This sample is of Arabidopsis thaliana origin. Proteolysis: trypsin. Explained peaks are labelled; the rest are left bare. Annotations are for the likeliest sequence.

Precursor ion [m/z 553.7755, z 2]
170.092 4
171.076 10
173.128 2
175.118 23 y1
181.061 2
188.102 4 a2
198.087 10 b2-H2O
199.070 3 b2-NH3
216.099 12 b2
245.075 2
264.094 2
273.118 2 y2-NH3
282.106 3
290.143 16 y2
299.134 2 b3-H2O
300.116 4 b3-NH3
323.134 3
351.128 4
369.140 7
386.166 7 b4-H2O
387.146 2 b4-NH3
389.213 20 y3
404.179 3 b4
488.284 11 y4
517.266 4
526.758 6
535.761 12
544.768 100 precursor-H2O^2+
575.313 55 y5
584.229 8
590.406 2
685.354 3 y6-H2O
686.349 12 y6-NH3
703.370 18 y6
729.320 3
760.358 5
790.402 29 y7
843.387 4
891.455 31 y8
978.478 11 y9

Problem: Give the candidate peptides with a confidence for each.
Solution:
#1 QSTSQSVVDR (very strong, 99%)